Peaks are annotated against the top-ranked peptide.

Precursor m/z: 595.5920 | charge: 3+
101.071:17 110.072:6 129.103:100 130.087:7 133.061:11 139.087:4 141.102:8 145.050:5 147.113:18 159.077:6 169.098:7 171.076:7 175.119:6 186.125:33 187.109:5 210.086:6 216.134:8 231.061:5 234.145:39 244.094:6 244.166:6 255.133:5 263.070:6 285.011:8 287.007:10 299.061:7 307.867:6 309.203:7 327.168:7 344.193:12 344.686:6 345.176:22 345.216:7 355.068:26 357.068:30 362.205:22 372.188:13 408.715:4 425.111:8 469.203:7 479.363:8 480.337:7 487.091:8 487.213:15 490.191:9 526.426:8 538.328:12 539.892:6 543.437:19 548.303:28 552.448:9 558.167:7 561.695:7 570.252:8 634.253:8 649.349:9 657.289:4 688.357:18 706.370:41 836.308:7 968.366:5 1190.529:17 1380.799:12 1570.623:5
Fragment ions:
| m/z | ion |
|---|---|
| 101.071 | immonium Q |
| 129.103 | y1-18 |
| 130.087 | y1-17 |
| 147.113 | y1 |
| 159.077 | int GT |
| 169.098 | b2-17 |
| 186.125 | b2 |
| 187.109 | int SV |
| 216.134 | y2-18 |
| 231.061 | int DD |
| 234.145 | y2 |
| 244.094 | int DQ |
| 263.070 | int DM(ox) |
| 344.193 | y3-18 |
| 344.686 | y7-18^2 |
| 345.176 | y3-17 |
| 362.205 | y3 |
| 372.188 | b4 |
| 408.715 | y8-18^2 |
| 469.203 | b5-18 |
| 487.213 | b5 |
| 548.303 | y5 |
| 570.252 | b6-64 |
| 634.253 | b6 |
| 649.349 | y6 |
| 688.357 | y7-18 |
| 706.370 | y7 |
| 836.308 | b8 |
Rank 1: GKADDM(ox)SDDQGTSVQSK
Reliability: high, 99%
Mods: oxidation on M6 | Elemental formula: C68H113N21O33S | Precursor mass error: +0.6 ppm | Protein: Chromatin assembly factor 1 subunit A (CHAF1A, Q13111) | Taxon: Homo sapiens

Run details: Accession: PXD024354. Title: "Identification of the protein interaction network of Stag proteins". The sample was prepared from Homo sapiens. Experimental condition: strain: HCT116 RAD21-mAID-mClover OsTIR1; material: chromatin-bound protein immunoprecipitate. Proteolysis: trypsin. Instrument | Q Exactive. The software merged each recognised isotope cluster into one peak at charge 1.